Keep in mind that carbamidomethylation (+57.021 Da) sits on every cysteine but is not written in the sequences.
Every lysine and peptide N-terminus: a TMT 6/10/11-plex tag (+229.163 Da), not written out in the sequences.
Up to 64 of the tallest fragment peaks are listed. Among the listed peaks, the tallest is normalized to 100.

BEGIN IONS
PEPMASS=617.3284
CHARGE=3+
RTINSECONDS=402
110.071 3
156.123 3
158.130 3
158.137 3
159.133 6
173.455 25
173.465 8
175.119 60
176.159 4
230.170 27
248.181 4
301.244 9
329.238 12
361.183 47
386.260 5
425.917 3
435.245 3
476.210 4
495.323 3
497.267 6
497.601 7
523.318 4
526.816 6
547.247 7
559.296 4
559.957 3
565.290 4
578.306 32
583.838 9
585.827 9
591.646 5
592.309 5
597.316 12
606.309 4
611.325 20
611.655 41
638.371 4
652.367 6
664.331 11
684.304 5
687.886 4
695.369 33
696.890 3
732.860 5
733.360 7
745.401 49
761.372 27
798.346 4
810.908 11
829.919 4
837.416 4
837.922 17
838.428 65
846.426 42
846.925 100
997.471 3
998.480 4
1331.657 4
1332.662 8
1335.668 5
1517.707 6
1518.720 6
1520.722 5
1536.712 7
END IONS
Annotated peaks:
838.428: b(12)++
175.119: y(1)
745.401: b(10)++
361.183: y(3)
611.655: parent-NH3+++
695.369: b(5)
578.306: y(8)++
230.170: intact tag
761.372: y(12)++
611.325: parent-H2O+++
329.238: b(1)
664.331: y(10)++
301.244: a(1)
583.838: b(7)++
733.360: y(11)++ M+1
547.247: y(5)
652.367: b(8)++
526.816: b(6)++
386.260: b(2)
732.860: y(11)++
684.304: y(6)
523.318: b(3)
476.210: y(4)
687.886: b(9)++
829.919: b(12)-NH3++
798.346: y(7)
495.323: a(3)
110.071: imm H
Peptide call: VGHGDKNHADADR, 0.99
Elemental formula: C71[13C]8H126N24[15N]2O25 | Precursor error: +2.0 ppm | Share of listed intensity explained: 59% | Bonds covered: 10 of 12 | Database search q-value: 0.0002 | Source protein: Phosphatidylinositol-3,5-bisphosphate 3-phosphatase MTMR2 (MTMR2, Q13614) | Residues: 464-476 | Taxon: Homo sapiens

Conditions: The biological source of the sample is Homo sapiens. The protease here was trypsin. Fragmentation: HCD; instrument: Orbitrap Fusion.